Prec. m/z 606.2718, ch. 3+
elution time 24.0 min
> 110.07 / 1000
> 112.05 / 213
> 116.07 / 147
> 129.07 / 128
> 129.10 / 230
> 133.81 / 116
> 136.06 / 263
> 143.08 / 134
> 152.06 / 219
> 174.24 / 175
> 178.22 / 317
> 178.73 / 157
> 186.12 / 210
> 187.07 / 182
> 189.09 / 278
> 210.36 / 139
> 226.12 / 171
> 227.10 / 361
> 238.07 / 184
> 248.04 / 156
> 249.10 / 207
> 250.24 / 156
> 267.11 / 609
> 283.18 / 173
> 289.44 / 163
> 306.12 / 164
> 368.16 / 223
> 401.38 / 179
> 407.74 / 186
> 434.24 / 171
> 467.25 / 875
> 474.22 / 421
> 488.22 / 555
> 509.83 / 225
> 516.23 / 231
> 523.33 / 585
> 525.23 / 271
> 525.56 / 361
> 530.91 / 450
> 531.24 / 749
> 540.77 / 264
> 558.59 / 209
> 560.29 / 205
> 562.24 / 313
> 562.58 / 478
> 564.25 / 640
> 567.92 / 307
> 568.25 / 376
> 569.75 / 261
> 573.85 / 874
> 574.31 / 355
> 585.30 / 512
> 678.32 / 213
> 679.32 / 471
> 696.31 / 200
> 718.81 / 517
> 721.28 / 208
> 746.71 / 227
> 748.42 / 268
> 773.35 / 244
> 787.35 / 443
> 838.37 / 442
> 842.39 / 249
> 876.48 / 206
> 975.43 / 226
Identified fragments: y1 +P at 116.07; y6 at 679.32; y7 +Y at 842.39; b2 +HE at 267.11; b3 +T at 368.16; b8 at 838.37; b9 +H at 975.43; b9^2 at 488.22; b10^2 +Y at 569.75; b13^2 +PSN at 718.81; b14^2 +H at 787.35; y2-18 at 226.12; y2-17 at 227.10; y5-18 at 564.25; b2-18 at 249.10; immonium H at 110.07
Possible peptides:
1) HETPTTGNHYPSNHQP, very strong
Modified residues: none; Calculated monoisotopic mass: 1815.7925 Da; Intensity explained: 32%; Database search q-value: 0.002; Taxon: Homo sapiens; Observed mass: 1815.794 Da

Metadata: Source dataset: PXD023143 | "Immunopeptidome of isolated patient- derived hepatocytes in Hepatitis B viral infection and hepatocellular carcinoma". Sample organism: Homo sapiens. Conditions of this sample: extract: HLA-I bound peptides (immunoprecipitation). The spectra come from peptides that were not subjected to protease digestion. Instrument and fragmentation method: Orbitrap Fusion Lumos, HCD.